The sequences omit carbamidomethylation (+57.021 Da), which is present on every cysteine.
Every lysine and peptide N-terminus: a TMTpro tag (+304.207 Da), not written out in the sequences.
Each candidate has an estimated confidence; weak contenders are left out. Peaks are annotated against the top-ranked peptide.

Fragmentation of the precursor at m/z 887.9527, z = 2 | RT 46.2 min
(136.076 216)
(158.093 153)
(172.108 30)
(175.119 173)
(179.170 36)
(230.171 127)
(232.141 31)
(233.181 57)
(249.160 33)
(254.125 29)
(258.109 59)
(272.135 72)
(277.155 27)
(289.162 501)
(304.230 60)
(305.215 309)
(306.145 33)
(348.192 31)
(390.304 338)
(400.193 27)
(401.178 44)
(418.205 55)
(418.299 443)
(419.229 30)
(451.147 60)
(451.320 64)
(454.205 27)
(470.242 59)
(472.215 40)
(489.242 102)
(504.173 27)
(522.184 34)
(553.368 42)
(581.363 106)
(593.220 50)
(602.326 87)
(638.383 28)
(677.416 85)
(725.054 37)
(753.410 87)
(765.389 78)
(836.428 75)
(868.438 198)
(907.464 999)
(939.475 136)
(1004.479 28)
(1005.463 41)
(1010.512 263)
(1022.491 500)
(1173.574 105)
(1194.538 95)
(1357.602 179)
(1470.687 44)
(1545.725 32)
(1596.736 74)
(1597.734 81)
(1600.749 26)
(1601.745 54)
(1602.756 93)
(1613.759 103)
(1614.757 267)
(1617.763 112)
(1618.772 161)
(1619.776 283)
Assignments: {"y1 +R": 175.12, "y2 +G": 232.14, "y3 +G": 289.16, "y4 +E": 418.21, "y5 +A": 489.24, "y6 +L": 602.33, "y7 +Y": 765.39, "y8 +A": 836.43, "y9 +A": 907.46, "y10 +D": 1022.49, "y12 +GD": 1194.54, "y13 +Y": 1357.60, "b1 +L": 418.30, "b2 +Y": 581.36, "b3 +G": 638.38, "b4 +D": 753.41, "b5 +D": 868.44, "b6 +A": 939.48, "b7 +A": 1010.51, "b8 +Y": 1173.57, "y1-NH3": 158.09, "y3-NH3": 272.14, "y4-H2O": 400.19, "y4-NH3": 401.18, "y5-NH3": 472.22, "y10-H2O": 1004.48, "y10-NH3": 1005.46, "a1": 390.30, "a2": 553.37, "internal YL-CO": 249.16, "internal DAA": 258.11, "internal YL": 277.16, "internal AAY": 306.15, "internal AYL": 348.19, "internal AAYL": 419.23, "internal YGDD": 451.15, "immonium Y": 136.08, "tag ion": 305.22}
ID: LYGDDAAYLAEGGR, probability 0.99
Modified residues: only the fixed ones | Molecular formula: C72[13C]7H120N18[15N]2O26 | Intensity explained: 74% | Bonds covered: 13 of 13 | Measured neutral mass: 1773.891 Da

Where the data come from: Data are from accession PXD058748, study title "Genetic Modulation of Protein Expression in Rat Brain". The specimen is from Rattus norvegicus. The sample: material: whole brain. Proteins were cut into peptides with trypsin. Peptides were fragmented with HCD and the spectra were recorded on Orbitrap Fusion.